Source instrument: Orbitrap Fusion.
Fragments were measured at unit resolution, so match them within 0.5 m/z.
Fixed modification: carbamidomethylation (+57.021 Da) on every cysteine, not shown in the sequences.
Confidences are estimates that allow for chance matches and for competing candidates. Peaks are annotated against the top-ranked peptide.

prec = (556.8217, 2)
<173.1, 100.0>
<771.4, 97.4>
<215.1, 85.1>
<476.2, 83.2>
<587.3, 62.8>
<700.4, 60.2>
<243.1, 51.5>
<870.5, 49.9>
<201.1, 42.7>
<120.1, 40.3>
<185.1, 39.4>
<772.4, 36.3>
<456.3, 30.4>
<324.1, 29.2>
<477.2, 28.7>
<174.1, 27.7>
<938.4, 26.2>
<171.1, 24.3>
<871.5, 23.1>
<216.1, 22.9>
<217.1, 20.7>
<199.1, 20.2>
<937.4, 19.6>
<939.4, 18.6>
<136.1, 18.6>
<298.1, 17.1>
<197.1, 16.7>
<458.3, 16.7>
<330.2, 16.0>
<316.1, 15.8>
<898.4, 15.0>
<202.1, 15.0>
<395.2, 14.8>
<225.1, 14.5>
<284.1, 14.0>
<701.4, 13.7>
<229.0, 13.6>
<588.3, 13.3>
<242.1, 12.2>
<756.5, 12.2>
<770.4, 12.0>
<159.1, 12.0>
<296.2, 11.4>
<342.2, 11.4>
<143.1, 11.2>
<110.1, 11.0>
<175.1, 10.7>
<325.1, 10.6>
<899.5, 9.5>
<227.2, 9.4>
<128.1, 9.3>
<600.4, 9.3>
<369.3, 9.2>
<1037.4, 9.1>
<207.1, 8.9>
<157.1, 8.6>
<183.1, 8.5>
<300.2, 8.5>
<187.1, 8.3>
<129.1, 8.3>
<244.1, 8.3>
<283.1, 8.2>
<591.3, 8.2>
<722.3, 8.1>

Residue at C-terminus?
Arginine (R).

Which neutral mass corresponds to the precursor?
1111.629 Da, found by subtracting 1.00728 from the m/z and multiplying the difference by 2.

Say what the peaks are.
185.1 is y1; 298.1 is y2; 369.3 is y3; 456.3 is y4; 587.3 is y5; 700.4 is y6; 771.4 is y7; 870.5 is y8; 243.1 is b2; 342.2 is b3; 225.1 is b2-H2O; 324.1 is b3-H2O; 395.2 is b4-H2O; 215.1 is a2; 588.3 is y5 iso1; 701.4 is y6 iso1; 772.4 is y7 iso1; 871.5 is y8 iso1

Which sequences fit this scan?
ELVALMSAIR[Label:13C(6)15N(4)] - almost certain

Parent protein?
Leukotriene A-4 hydrolase (LTA4H, P09960), residues 166 to 175.

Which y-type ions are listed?
y1, y2, y3, y4, y5, y6, y7 and y8.

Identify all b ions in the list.
b2 and b3.